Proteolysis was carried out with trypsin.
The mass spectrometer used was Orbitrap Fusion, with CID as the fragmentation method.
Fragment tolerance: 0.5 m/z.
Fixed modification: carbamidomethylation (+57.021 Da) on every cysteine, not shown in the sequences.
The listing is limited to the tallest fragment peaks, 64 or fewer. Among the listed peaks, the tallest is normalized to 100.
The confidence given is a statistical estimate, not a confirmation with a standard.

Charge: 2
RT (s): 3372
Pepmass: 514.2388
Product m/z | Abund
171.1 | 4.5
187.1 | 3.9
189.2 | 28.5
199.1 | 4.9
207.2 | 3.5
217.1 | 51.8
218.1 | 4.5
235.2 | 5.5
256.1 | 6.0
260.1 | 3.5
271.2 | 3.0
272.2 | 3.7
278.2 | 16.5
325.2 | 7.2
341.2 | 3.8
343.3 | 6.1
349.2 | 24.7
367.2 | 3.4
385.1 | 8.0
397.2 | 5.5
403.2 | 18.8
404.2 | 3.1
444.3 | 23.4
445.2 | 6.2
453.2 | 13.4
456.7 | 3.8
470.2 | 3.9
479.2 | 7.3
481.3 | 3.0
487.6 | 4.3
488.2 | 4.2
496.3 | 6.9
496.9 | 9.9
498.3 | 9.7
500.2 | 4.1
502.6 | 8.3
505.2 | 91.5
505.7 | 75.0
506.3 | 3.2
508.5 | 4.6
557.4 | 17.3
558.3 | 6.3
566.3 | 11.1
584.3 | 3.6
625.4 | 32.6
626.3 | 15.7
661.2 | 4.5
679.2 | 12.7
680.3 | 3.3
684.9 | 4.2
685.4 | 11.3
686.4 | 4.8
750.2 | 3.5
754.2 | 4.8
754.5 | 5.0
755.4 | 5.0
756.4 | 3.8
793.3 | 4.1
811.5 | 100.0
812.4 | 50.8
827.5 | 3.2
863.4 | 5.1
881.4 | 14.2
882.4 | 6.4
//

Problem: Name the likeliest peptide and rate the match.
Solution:
1. DTGELYAMK	95%

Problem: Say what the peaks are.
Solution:
189.2	a_2
199.1	b_2-H2O
217.1	b_2
256.1	b_3-H2O
278.2	y_2
349.2	y_3
385.1	b_4-H2O
403.2	b_4
404.2	b_4 isotope
488.2	a_5
498.3	b_5-H2O
505.2	parent-H2O^2+
625.4	y_5
626.3	y_5 isotope
661.2	b_6-H2O
679.2	b_6
680.3	b_6 isotope
750.2	b_7
811.5	y_7
812.4	y_7 isotope
863.4	b_8-H2O
881.4	b_8
882.4	b_8 isotope

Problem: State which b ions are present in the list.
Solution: b2, b4, b6, b7 and b8.